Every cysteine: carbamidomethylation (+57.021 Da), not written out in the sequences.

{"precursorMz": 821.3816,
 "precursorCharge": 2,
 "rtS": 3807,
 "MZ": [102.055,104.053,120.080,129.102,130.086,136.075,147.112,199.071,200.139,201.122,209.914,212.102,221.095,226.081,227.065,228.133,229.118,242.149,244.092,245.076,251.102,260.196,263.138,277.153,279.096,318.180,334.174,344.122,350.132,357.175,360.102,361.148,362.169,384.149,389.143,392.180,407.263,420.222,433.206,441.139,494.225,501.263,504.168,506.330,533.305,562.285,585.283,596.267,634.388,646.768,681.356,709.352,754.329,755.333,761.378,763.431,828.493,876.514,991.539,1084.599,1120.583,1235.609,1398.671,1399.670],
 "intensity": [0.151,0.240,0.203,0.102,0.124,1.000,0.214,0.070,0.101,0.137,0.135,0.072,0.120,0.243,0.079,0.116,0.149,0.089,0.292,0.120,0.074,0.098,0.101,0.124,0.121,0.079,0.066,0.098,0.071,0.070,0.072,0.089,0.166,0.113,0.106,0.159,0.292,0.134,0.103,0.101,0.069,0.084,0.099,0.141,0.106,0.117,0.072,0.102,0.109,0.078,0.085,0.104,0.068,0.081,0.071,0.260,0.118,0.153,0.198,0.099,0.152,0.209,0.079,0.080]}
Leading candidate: ENYDEDIEQVFIK (0.99)
Formula: C73H108N16O27
Theoretical neutral mass: 1640.7570 Da
Mass error: -5.1 ppm
Share of listed intensity explained: 61%
Protein match: Myelin transcription factor 1-like protein (LOC116295369, A0A6P8HUE4)
Measured neutral mass: 1640.749 Da
Termini: one end was not made by the enzyme
What each peak is: 102.055 (a1), 120.080 (Imm-F), 129.102 (y1-H2O), 130.086 (y1-NH3), 136.075 (Imm-Y), 147.112 (y1), 200.139 (int QV-CO), 201.122 (int DI-CO), 226.081 (b2-H2O), 227.065 (b2-NH3), 228.133 (int QV), 229.118 (int DI), 244.092 (b2), 245.076 (int DE), 251.102 (int YD-CO), 260.196 (y2), 279.096 (int YD), 357.175 (int EQV), 360.102 (int DED), 389.143 (b3-H2O), 407.263 (y3), 504.168 (b4-H2O), 506.330 (y4), 634.388 (y5), 763.431 (y6), 876.514 (y7), 991.539 (y8), 1120.583 (y9), 1235.609 (y10), 1398.671 (y11), 1399.670 (y11 13C)

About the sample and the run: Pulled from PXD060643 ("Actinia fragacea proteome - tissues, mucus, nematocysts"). The sample originates from Actinia fragacea. Conditions of this sample: extract: SDT buffer protein extract, trypsin digest. Proteolysis: trypsin. MS/MS on Q Exactive HF, fragmentation by HCD.